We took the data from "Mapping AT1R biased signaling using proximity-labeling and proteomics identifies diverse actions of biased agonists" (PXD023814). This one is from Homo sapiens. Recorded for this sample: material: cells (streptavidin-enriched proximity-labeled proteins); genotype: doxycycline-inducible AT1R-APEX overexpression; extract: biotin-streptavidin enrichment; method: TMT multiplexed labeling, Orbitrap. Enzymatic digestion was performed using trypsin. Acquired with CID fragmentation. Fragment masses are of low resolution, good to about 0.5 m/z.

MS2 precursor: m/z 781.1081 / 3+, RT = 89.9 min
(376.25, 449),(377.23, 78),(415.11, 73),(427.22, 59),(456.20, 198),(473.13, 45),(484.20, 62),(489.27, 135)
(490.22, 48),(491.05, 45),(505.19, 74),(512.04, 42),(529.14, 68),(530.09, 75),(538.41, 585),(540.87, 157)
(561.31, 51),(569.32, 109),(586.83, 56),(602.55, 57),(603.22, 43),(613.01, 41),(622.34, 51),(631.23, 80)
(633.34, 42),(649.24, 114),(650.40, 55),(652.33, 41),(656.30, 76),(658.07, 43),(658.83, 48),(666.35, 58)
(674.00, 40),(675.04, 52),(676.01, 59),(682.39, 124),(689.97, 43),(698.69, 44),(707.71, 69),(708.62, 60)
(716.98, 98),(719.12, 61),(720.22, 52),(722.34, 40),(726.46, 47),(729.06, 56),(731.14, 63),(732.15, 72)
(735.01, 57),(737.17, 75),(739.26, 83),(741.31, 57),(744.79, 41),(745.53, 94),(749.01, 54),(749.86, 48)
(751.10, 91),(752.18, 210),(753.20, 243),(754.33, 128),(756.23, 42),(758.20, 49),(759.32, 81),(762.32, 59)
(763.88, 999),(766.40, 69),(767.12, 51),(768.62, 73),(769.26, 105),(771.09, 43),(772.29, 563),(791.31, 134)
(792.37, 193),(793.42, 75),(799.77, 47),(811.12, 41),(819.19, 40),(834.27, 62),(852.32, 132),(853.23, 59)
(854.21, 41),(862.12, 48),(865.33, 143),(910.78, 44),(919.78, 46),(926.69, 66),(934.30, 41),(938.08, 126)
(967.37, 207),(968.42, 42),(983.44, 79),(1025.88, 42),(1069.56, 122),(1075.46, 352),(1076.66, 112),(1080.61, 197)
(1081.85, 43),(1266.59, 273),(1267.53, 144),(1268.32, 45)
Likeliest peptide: [TMT6plex]-LIPEGIDIGEPLTDC[Carbamidomethyl]LK[TMT6plex], 0.99
Formula: C99[13C]8H179N21[15N]2O32S
Monoisotopic mass: 2340.3016 Da
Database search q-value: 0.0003
Residues the ladder does not order: L1-I2, P3-I6, P11-L12, T13-D14
Peak assignments:
- 376.25: y1
- 377.23: y1 13C
- 456.20: b2
- 489.27: y2
- 490.22: y2 13C
- 538.41: y7(2+)
- 540.87: b8(2+)
- 569.32: b9(2+)
- 649.24: y3
- 650.40: y3 13C
- 682.39: b4 or b11(2+)
- 739.26: b5 or b12(2+)
- 745.53: y11(2+)
- 852.32: b6
- 853.23: b6 13C
- 865.33: y5
- 967.37: b7
- 968.42: b7 13C
- 1075.46: y7
- 1076.66: y7 13C
- 1080.61: b8
- 1266.59: b10
- 1267.53: b10 13C